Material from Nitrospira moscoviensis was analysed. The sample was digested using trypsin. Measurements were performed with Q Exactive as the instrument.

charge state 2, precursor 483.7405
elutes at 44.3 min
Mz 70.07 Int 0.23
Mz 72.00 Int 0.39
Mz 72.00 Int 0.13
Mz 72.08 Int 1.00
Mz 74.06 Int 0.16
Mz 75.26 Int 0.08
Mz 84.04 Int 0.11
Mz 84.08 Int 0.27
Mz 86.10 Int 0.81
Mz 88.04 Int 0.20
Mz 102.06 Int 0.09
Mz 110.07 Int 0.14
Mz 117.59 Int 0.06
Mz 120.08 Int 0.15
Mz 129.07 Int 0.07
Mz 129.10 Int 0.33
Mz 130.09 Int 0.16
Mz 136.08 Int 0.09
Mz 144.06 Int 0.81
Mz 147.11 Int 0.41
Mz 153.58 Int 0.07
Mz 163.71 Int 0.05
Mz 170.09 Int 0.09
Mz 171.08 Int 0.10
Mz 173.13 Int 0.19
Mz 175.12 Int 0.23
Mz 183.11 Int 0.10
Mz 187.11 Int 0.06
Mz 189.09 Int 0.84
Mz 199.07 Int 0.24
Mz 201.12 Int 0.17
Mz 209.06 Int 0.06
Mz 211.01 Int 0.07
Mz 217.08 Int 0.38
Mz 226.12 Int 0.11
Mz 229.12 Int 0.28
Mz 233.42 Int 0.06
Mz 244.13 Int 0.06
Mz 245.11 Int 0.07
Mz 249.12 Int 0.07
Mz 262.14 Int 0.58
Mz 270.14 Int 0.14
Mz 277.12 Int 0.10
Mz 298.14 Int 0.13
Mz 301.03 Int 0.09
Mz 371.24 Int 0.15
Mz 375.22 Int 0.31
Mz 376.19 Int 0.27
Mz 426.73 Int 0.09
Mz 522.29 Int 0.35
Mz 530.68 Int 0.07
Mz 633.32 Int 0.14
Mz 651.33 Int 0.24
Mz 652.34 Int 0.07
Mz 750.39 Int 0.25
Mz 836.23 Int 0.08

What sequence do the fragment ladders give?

The precursor is at m/z 483.7405, its charge is 2+, and its neutral mass is 965.466 Da.

y series, C-terminal residue first, counted from water plus a proton (19.018):
y1 147.11: +128.09 = K
y2 262.14: +115.03 = D
y3 375.22: +113.08 = L/I
y4 522.29: +147.07 = F
y5 651.33: +129.04 = E
y6 750.39: +99.06 = V
Remaining mass between the last y ion and MH+: 216.08 = a gap that could be C + L/I, or D + T, or E + S

From these steps alone: [gap 216.08]VEFLDK. L is written for L/I.

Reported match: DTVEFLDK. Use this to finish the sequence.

DT accounts for the 216.08 gap (calc. 216.075).
Its calculated mass is 965.471 Da, and the precursor gives 965.466.

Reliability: very strong
Matched peaks: immonium V 72.08, immonium T 74.06, immonium E-H2O 84.04, immonium K-NH3 84.08, immonium L/I 86.10, a1 88.04, immonium E 102.06, immonium F 120.08, y1-H2O 129.10, y1-NH3 130.09, y1 147.11, TV-CO internal 173.13, TV-H2O internal 183.11, a2 189.09, b2-H2O 199.07, TV internal 201.12, b2 217.08, VE internal 229.12, y2-H2O 244.13, y2-NH3 245.11, EF-CO internal 249.12, y2 262.14, EF internal 277.12, b3-H2O 298.14, y3 375.22, VEF internal 376.19, y4 522.29, y5-H2O 633.32, y5 651.33, y6 750.39